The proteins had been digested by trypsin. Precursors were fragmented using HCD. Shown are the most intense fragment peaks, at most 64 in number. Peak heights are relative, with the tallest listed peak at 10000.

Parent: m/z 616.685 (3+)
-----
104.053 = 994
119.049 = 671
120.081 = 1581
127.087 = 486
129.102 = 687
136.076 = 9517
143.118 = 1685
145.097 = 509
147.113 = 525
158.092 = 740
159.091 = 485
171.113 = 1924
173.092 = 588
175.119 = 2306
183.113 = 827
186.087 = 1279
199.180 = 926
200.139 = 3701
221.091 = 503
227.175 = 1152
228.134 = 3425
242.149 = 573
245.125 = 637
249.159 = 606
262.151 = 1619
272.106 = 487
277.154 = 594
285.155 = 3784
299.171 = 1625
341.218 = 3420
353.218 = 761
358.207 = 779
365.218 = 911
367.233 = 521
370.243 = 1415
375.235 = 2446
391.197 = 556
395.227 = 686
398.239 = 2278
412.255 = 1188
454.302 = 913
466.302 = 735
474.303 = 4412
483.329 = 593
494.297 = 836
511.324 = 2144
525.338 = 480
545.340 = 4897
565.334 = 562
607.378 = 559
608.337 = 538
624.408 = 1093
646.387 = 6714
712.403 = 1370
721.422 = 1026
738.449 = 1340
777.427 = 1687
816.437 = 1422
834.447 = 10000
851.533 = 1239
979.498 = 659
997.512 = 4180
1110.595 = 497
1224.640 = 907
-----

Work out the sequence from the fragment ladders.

Neutral mass 1847.033 Da (precursor m/z 616.685, 3+).

y ladder from the C-terminus, baseline water + proton = 19.018:
y1 175.119: +156.101 = R
y2 262.151: +87.032 = S
y3 375.235: +113.084 = L/I
y4 474.303: +99.068 = V
y5 545.340: +71.037 = A
y6 646.387: +101.047 = T
y7 777.427: +131.040 = M
y8 834.447: +57.020 = G
y9 997.512: +163.065 = Y
y10 1110.595: +113.083 = L/I
y11 1224.640: +114.045 = N
Taking the last y ion from MH+ leaves 623.40 = an unread stretch

For the b series, read from the N-terminus and start from a proton (1.007):
b2 171.113: +170.106 = a gap (could be A + V, or G + L/I, in either order)
b3 285.155: +114.042 = N
b4 398.239: +113.084 = L/I
b5 511.324: +113.085 = L/I
b6 624.408: +113.084 = L/I
b7 738.449: +114.041 = N
b8 851.533: +113.084 = L/I

Together the steps give [170.106]NLLLNLYGMTAVLSR, with each open stretch written as its mass. L = Leu or Ile.

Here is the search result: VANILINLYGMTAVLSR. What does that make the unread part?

The gap of 170.106 is VA, calculated 170.106.
Peptide mass: 1847.034 Da (calculated).

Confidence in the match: 99%
Peak labels: y8 at 834.447, immonium Y at 136.076, y6 at 646.387, y5 at 545.340, y4 at 474.303, y9 at 997.512, b3 at 285.155, NI-CO internal at 200.139, NI internal at 228.134, NIL internal at 341.218, y3 at 375.235, y1 at 175.119, b4 at 398.239, b5 at 511.324, b2 at 171.113, y7 at 777.427, a2 at 143.118, ANI internal at 299.171, y2 at 262.151, y8-H2O at 816.437, a4 at 370.243, b7 at 738.449, AN internal at 186.087, b8 at 851.533, ANIL internal at 412.255, IL internal at 227.175, b6 at 624.408, b7-NH3 at 721.422, immonium M at 104.053, IL-CO internal at 199.180, NILI internal at 454.302, y11 at 1224.640, b5-NH3 at 494.297, y3-NH3 at 358.207, y1-NH3 at 158.092, y9-H2O at 979.498, y2-NH3 at 245.125, LY-CO internal at 249.159, LY internal at 277.154, a5 at 483.329, TA internal at 173.092, b6-NH3 at 607.378, NLY internal at 391.197, TA-CO internal at 145.097, YG internal at 221.091, y10 at 1110.595